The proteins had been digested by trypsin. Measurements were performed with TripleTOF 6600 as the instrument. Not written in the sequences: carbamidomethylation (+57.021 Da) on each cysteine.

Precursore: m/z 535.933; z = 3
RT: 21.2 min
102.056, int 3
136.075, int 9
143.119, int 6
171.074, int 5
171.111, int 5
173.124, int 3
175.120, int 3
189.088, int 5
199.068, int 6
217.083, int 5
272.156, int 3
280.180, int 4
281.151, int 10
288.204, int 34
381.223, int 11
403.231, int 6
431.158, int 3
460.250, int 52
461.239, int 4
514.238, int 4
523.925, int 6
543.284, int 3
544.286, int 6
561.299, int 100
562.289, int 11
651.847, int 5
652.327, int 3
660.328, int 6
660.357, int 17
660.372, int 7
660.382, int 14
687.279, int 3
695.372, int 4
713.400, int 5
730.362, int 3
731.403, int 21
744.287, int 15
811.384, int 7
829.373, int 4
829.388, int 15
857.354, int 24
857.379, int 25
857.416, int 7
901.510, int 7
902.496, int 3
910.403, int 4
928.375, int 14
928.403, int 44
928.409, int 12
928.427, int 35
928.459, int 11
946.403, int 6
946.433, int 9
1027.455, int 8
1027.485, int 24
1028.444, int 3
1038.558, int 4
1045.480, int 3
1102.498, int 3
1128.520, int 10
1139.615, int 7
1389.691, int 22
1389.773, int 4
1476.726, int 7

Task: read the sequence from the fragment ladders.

Precursor at m/z 535.933 and 3+, hence neutral mass 1604.777 Da.

Beginning at water plus a proton (19.018), read the y ions from the C-terminus:
y1 175.120: +156.102 = R
y2 288.204: +113.084 = L/I
y3 403.231: +115.027 = D
y4 460.250: +57.019 = G
y5 561.299: +101.049 = T
y6 660.372: +99.073 = V
y7 731.403: +71.031 = A
y9 901.510: +170.107 = maybe A + V, or G + L/I; order not shown
y10 1038.558: +137.048 = H
y11 1139.615: +101.057 = T
y13 1389.691: +250.076 = maybe S + Y; order not shown
y14 1476.726: +87.035 = S
From the last y ion up to MH+: 129.06 = E

b ladder (N-terminus first), start = proton (1.007):
b2 217.083: +216.076 = maybe D + T, or E + S; order not shown
b ion 946.433: +729.350 = residues not identified by this step

What the steps support is ES[250.076]TH[170.107]AVTGDLR; they leave the rest open. Any L could be I.

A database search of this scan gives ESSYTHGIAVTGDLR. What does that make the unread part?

250.076: SY, 250.095 by calculation
170.107: GI, 170.106 by calculation
Total: 1604.779 Da calculated, 1604.777 Da from the precursor.

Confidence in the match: firm, 99%
Ion assignments:
- 561.299: y5
- 460.250: y4
- 288.204: y2
- 857.379: b8-H2O
- 1027.485: b10-H2O
- 1389.691: y13
- 731.403: y7
- 744.287: b7-H2O
- 928.409: b9-H2O
- 281.151: y5++
- 1128.520: b11-H2O
- 946.433: b9
- 136.075: immonium Y
- 901.510: y9
- 660.372: y6
- 1476.726: y14
- 1139.615: y11
- 143.119: int. GI-CO
- 403.231: y3
- 199.068: b2-H2O
- 217.083: b2
- 713.400: y7-H2O
- 189.088: a2
- 171.111: int. GI
- 651.847: y12++
- 514.238: b10-H2O++
- 1038.558: y10
- 695.372: y13++
- 102.056: a1
- 175.120: y1
- 687.279: b6-H2O
- 730.362: y14-NH3++
- 1045.480: b10
- 543.284: y5-H2O